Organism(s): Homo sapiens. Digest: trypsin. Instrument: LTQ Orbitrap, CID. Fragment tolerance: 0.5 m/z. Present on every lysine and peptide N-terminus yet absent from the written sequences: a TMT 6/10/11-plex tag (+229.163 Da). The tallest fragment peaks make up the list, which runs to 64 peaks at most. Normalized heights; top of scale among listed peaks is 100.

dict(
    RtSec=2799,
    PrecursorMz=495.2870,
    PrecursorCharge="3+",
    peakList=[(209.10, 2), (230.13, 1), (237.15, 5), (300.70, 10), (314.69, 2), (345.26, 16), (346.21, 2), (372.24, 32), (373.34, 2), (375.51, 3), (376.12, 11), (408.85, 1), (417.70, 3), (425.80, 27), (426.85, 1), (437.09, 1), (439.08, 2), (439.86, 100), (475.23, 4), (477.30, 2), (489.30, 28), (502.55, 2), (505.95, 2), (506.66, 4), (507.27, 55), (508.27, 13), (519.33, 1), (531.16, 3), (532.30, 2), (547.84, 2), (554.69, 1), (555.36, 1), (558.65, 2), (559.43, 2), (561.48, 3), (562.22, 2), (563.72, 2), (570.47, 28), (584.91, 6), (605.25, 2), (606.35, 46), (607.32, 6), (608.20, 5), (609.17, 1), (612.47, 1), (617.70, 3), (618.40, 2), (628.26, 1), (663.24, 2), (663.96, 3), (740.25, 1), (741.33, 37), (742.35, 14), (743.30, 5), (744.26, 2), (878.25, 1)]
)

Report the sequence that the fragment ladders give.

The 3+ precursor ion, m/z 495.2870, has neutral mass 1482.839 Da.

y series, C-terminal residue first, counted from water plus a proton (19.018):
y1 376.12: +357.10 = K(+229.16)
y2 507.27: +131.15 = M
y3 606.35: +99.08 = V
MH+ exceeds the last y ion by 877.50, corresponding to an unread stretch

b series (read from the N-terminus; start 1.007, a proton):
b1 345.26: +344.25 = D with the terminal +229.16
b2 531.16: +185.90 = W
b4 741.33: +210.17 = a gap that could be L/I + P

Across the two ladders, b 741.33 to the complement of y 606.35: 137.17 = H

So far the sequence reads DW{210.17}HVMK, with masses in place of the unread parts.

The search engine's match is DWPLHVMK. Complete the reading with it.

PL weighs 210.137, for the gap of 210.17.
The peptide's calculated mass is 1482.842 Da.

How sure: secure
Ion assignments: y(1) (376.12) | y(2) (507.27) | y(3) (606.35) | y(4)(2+) (372.24) | y(6)(2+) (477.30) | y(7)(2+) (570.47) | b(1) (345.26) | b(2) (531.16) | b(4) (741.33) | b(5)(2+) (439.86) | y(2) isotope (508.27) | y(3) isotope (607.32) | b(4) isotope (742.35)